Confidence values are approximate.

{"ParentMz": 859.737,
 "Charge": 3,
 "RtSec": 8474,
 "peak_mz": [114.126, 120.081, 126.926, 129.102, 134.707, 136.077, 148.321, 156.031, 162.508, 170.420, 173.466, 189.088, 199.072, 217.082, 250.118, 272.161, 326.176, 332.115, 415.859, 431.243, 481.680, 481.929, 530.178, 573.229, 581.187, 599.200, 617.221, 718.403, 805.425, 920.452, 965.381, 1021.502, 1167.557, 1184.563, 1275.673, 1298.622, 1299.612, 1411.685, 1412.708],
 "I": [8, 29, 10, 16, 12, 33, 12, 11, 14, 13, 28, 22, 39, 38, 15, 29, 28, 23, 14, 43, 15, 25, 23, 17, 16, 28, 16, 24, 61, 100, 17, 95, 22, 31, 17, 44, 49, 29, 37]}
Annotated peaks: 431.243 [y3 +HFK] | 805.425 [y7] | 920.452 [y8 +N(+0.98)] | 1021.502 [y9 +T] | 1184.563 [y10 +Y] | 1411.685 [y12 +IN] | 217.082 [b2 +ES] | 129.102 [y1-H2O] | 199.072 [b2-H2O] | 530.178 [b5-H2O] | 189.088 [a2] | 272.161 [int LSA] | 120.081 [F immonium] | 136.077 [Y immonium]
Best hit: ESSEDSFLSAIINYTN(+0.98)SSTVHFK, probability 0.90
Modifications: deamidation on N16
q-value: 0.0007
Species: Homo sapiens
Order not shown by the fragments: E1-S2, S3-I11, I12-N13, S17-V20, H21-K23

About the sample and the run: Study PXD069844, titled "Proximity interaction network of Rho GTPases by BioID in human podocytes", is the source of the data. The sample was prepared from Homo sapiens. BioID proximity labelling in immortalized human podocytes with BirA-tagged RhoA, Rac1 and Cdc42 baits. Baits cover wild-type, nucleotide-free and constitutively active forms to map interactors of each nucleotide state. Proteins were digested with trypsin. Instrument of acquisition: Orbitrap Fusion.